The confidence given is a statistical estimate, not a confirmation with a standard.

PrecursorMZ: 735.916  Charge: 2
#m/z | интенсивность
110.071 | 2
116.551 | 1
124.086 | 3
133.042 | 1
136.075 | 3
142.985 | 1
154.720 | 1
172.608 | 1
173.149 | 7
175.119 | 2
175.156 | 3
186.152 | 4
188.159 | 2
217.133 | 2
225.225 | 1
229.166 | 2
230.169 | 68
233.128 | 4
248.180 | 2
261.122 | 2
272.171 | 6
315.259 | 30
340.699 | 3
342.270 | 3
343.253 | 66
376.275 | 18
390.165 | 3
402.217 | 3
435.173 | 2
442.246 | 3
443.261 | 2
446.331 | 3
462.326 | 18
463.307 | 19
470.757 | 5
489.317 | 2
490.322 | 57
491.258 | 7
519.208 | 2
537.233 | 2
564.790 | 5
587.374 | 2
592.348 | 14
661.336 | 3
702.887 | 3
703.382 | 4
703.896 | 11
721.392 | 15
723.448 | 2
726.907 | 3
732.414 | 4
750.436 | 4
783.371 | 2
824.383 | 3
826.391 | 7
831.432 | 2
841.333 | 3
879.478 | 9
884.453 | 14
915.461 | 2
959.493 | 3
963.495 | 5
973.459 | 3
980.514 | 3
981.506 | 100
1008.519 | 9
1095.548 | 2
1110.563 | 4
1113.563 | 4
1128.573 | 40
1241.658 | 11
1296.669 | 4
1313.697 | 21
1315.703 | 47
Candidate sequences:
1. (+229.16)-LFPYEESK(+229.16) | 99%
Formula: C64[13C]8H109N11[15N]2O19 | Intensity explained: 72% | Cleavages seen: 7 of 7 | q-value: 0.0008 | Measured neutral mass: 1469.817 Da | Cleavage: one end was not made by the enzyme | Residues whose order the peaks leave open: none
Interpreted peaks: y(1) (376.275), y(2) (463.307), y(3) (592.348), y(4) (721.392), y(5) (884.453), y(6) (981.506), y(6)++ (491.258), y(7) (1128.573), y(7)++ (564.790), b(1) (343.253), b(2) (490.322), b(3) (587.374), b(4) (750.436), b(5) (879.478), b(6) (1008.519), b(7) (1095.548), y(4)-H2O (703.382), y(6)-H2O (963.495), y(7)-H2O (1110.563), a(1) (315.259), a(2) (462.326), precursor-H2O++ (726.907), internal-PY-CO (233.128), internal-PY (261.122), internal-PYE (390.165), internal-PYEE (519.208), internal-FPYE (537.233), Imm-Y (136.075), whole tag (230.169)

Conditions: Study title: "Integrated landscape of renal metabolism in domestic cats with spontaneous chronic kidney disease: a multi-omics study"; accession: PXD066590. The biological source of the sample is Felis catus. Sample conditions: material: kidney cortex. Cleavage enzyme: trypsin. The spectra were recorded on Orbitrap Fusion Lumos.